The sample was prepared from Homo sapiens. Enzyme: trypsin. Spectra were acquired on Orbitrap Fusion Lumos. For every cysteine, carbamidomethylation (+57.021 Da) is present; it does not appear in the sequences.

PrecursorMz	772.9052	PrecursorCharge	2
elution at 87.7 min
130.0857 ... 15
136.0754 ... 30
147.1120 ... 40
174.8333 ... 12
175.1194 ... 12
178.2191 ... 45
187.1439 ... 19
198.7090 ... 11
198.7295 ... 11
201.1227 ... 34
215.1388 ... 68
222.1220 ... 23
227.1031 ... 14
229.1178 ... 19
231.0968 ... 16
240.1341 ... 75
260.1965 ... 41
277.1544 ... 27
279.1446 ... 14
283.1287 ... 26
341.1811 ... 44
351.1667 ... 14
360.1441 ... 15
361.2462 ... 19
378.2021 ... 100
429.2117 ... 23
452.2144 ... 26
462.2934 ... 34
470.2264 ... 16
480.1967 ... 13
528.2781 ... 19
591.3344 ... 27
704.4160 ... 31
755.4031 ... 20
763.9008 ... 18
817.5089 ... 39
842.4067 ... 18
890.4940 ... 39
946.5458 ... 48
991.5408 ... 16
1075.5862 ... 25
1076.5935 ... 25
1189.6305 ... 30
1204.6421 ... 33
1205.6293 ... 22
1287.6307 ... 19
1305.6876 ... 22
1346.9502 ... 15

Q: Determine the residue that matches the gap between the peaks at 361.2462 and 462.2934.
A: Here the gap is 101.0472, a match for threonine (T) with its residue mass of 101.0477.

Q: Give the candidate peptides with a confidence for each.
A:
1) (-17.03)-QKTEEELLETTLK	confident, 99%

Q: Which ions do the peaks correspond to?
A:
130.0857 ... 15 y1-NH3
136.0754 ... 30 ?
147.1120 ... 40 y1
174.8333 ... 12 ?
175.1194 ... 12 ?
178.2191 ... 45 ?
187.1439 ... 19 int(TL-CO)
198.7090 ... 11 ?
198.7295 ... 11 ?
201.1227 ... 34 ?
215.1388 ... 68 int(TL)
222.1220 ... 23 b2-H2O
227.1031 ... 14 ?
229.1178 ... 19 ?
231.0968 ... 16 int(TE)
240.1341 ... 75 b2
260.1965 ... 41 y2
277.1544 ... 27 ?
279.1446 ... 14 ?
283.1287 ... 26 ?
341.1811 ... 44 b3
351.1667 ... 14 ?
360.1441 ... 15 ?
361.2462 ... 19 y3
378.2021 ... 100 ?
429.2117 ... 23 ?
452.2144 ... 26 b4-H2O
462.2934 ... 34 y4
470.2264 ... 16 b4
480.1967 ... 13 ?
528.2781 ... 19 ?
591.3344 ... 27 y5
704.4160 ... 31 y6
755.4031 ... 20 ?
763.9008 ... 18 parent-H2O++
817.5089 ... 39 y7
842.4067 ... 18 ?
890.4940 ... 39 ?
946.5458 ... 48 y8
991.5408 ... 16 ?
1075.5862 ... 25 y9
1076.5935 ... 25 y9 M+1
1189.6305 ... 30 ?
1204.6421 ... 33 y10
1205.6293 ... 22 ?
1287.6307 ... 19 ?
1305.6876 ... 22 y11
1346.9502 ... 15 ?

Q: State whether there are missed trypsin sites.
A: The sequence shows 1: after K2.